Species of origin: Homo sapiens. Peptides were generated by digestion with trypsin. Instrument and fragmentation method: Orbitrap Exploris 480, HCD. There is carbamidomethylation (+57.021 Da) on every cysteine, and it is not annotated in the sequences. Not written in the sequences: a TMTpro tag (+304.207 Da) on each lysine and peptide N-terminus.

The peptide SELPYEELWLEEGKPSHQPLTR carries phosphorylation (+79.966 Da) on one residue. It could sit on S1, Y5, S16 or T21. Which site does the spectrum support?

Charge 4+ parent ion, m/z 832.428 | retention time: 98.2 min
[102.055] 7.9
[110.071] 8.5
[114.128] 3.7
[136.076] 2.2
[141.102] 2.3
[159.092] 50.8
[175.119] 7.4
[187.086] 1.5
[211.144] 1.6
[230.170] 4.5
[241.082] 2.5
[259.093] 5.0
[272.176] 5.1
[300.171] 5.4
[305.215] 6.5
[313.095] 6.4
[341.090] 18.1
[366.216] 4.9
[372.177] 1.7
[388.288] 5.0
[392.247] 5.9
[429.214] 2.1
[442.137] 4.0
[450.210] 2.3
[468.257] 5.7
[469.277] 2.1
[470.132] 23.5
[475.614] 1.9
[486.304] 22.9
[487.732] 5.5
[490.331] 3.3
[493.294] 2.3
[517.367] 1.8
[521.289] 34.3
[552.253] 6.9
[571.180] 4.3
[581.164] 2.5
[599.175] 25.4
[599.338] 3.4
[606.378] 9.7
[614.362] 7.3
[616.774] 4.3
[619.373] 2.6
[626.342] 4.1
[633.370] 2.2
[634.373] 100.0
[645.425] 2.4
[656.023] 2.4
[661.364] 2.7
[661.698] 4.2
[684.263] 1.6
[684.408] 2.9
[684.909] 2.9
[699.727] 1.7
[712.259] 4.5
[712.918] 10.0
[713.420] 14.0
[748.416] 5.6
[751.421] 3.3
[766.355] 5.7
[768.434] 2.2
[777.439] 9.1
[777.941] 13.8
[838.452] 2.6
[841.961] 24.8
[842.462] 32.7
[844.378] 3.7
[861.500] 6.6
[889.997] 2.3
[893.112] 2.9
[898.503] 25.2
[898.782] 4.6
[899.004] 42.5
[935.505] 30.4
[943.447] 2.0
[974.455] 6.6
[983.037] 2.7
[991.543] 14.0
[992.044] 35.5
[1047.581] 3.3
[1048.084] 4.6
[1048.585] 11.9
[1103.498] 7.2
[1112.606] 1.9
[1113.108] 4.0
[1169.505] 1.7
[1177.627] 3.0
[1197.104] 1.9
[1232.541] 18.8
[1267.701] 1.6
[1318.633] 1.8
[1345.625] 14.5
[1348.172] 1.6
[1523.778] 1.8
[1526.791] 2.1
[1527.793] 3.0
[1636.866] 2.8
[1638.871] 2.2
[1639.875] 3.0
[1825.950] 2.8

Y5 accounts for b1 at 392.247, b2 at 521.289 and b3 at 634.373, which S1 cannot do. Putting the modification on Y5 matches y12^2 at 841.961, y13^2 at 898.503 and y8 at 935.505; putting it on S16 does not. Ion(s) y12^2 at 841.961, y13^2 at 898.503 and y8 at 935.505: match for Y5, no match for T21. The modification is on Y5: SELPY[Phospho]EELWLEEGKPSHQPLTR.

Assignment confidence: confident
Peak assignments: {"y1": 175.119, "y4": 486.304, "y5": 614.362, "y6": 751.421, "y7": 838.452, "y8": 935.505, "y8^2": 468.257, "y9^2": 684.408, "y10^2": 712.918, "y10^3": 475.614, "y11^2": 777.439, "y12^2": 841.961, "y13^2": 898.503, "y13^3": 599.338, "y14^2": 991.543, "y14^3": 661.364, "y15^2": 1048.084, "y16^2": 1112.606, "b1": 392.247, "b2": 521.289, "b3": 634.373, "b5": 974.455, "b6": 1103.498, "b7": 1232.541, "b8": 1345.625, "y4-17": 469.277, "y11-18^2": 768.434, "y13-17^2": 889.997, "y14-17^2": 983.037, "b4-18": 713.420, "b17-18^2": 1348.172, "a2": 493.294, "a3": 606.378, "int LP": 211.144, "int EE-18": 241.082, "int EE": 259.093, "int LW-28": 272.176, "int LW": 300.171, "int PY[Phospho]-28": 313.095, "int PY[Phospho]": 341.090, "int EEL": 372.177, "int ELW": 429.214, "int PSHQ": 450.210, "int PY[Phospho]E": 470.132, "int GK": 490.331, "int PY[Phospho]EE": 599.175, "int EGK": 619.373, "int PY[Phospho]EEL": 712.259, "int EEGK": 748.416, "immonium E": 102.055, "immonium H": 110.071, "immonium Y": 136.076, "immonium W": 159.092, "cleaved tag": 305.215, "y14^3 isotope": 661.698, "y9^2 isotope": 684.909, "y11^2 isotope": 777.941, "y12^2 isotope": 842.462, "y13^2 isotope": 899.004, "y16^2 isotope": 1113.108}